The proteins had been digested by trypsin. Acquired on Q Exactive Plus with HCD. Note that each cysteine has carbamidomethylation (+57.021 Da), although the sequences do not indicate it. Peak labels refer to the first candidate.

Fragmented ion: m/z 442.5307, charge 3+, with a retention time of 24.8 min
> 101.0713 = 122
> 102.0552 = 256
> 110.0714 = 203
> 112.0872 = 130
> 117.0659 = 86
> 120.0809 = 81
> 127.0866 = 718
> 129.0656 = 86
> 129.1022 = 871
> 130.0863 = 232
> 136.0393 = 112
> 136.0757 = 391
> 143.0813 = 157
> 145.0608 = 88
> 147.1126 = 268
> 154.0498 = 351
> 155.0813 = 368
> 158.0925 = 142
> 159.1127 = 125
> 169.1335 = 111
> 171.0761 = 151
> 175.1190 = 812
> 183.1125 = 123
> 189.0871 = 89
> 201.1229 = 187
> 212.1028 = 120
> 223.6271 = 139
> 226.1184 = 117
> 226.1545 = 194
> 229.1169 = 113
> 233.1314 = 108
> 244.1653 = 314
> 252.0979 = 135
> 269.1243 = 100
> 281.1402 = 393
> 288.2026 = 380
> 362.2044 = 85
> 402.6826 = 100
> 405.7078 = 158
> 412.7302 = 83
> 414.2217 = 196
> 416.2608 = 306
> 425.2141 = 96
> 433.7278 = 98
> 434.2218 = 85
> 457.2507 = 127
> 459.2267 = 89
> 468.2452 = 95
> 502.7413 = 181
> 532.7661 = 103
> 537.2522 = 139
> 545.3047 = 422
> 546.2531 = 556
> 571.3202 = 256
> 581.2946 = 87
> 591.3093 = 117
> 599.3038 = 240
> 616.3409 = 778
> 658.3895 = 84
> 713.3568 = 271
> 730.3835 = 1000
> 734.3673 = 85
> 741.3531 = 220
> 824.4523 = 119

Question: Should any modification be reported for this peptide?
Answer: Yes, the following: oxidation on M2.

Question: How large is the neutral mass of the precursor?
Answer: 1324.570 Da, found by subtracting 1.00728 from the m/z and multiplying the difference by 3.

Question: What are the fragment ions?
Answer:
imm. Q 101.0713
imm. R-17 112.0872
y1-17 158.0925
b2-64 171.0761
y1 175.1190
y3^2 223.6271
y4^2 281.1402
y6^2 402.6826
y7^2 459.2267
y8^2 502.7413
y9-18^2 537.2522
y9^2 546.2531

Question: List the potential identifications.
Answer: SM(+15.99)SSLQDDRDR
Assignment confidence: 99%
Alternative assignments: none in contention
Probable second peptide in the scan: GPNAEQLR/2 at m/z 442.73, with b2 155.0813, b3 269.1243, y2 288.2026, y3 416.2608, y4 545.3047, y5 616.3409, y6 730.3835